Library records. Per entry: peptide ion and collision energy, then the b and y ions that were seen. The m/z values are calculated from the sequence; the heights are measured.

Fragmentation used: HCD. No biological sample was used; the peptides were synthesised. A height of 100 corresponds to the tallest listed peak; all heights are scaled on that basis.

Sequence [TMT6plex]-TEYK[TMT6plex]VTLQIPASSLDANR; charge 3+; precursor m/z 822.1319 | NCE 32
175.119 8 y(1)
360.199 27 y(3)
460.260 4 b(2)
465.736 8 y(9)++
490.794 8 b(4)++
540.329 12 b(5)++
590.853 19 b(6)++
647.395 23 b(7)++
711.424 100 b(8)++
762.374 4 y(7)
767.966 62 b(9)++
833.411 4 y(8)
930.464 58 y(9)
1043.548 4 y(10)
1053.098 4 b(15)++
1171.607 4 y(11)

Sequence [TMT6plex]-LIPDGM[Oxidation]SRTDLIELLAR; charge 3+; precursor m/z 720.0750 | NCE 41
175.119 64 y(1)
246.156 12 y(2)
343.254 100 b(1)
359.240 10 y(3)
456.338 88 b(2)
472.324 31 y(4)
600.359 22 y(10)++
601.367 21 y(5)
643.875 21 y(11)++
666.345 6 b(10)++
668.418 41 b(4)
722.887 9 b(11)++
725.440 17 b(5)
827.535 39 y(7)
843.950 6 b(13)++
942.562 14 y(8)
1043.609 16 y(9)

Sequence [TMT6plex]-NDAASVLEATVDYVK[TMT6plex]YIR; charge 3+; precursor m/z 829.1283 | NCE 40
175.119 75 y(1)
288.203 6 y(2)
344.213 17 b(1)
404.766 5 y(4)++
451.266 13 y(3)
459.240 72 b(2)
530.277 39 b(3)
535.832 65 y(6)++
593.345 4 y(7)++
601.314 56 b(4)
642.879 7 y(8)++
688.346 100 b(5)
693.403 9 y(9)++
728.922 16 y(10)++
787.415 89 b(6)
793.443 5 y(11)++
808.524 13 y(4)
900.499 34 b(7)
907.593 8 y(5)
1029.541 29 b(8)
1070.656 40 y(6)
1100.578 10 b(9)
1185.683 31 y(7)
1201.626 6 b(10)
1284.751 22 y(8)
1385.799 22 y(9)
1456.836 22 y(10)
1585.879 15 y(11)
1698.963 8 y(12)

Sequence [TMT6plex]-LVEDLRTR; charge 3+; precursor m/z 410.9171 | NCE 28
273.180 100 y(4)++
276.167 1 y(2)
330.693 2 y(5)++
343.254 2 b(1)
442.323 2 b(2)
571.365 2 b(3)
686.392 25 b(4)

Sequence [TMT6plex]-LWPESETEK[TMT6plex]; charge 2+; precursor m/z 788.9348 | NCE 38
343.254 100 b(1)
376.276 26 y(1)
505.318 10 y(2)
524.772 2 y(7)++
529.334 33 b(2)
606.366 16 y(3)
735.409 4 y(4)
755.429 4 b(4)
822.441 12 y(5)
842.461 1 b(5)
951.483 4 y(6)
971.504 2 b(6)
1048.536 25 y(7)
1072.551 1 b(7)
1234.615 5 y(8)

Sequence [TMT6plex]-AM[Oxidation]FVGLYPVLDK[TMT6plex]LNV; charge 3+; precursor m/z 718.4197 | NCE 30
232.129 8 y(2)
301.207 2 b(1)
345.213 2 y(3)
465.795 2 y(6)++
563.855 38 y(8)++
595.311 6 b(3)
645.387 10 y(9)++
694.380 12 b(4)
702.471 14 y(4)
751.401 61 b(5)
817.498 29 y(5)
864.485 100 b(6)
905.023 12 b(12)++
930.582 35 y(6)
961.565 8 b(13)++
1027.548 66 b(7)
1029.651 10 y(7)
1126.703 59 y(8)
1223.670 5 b(9)
1289.767 2 y(9)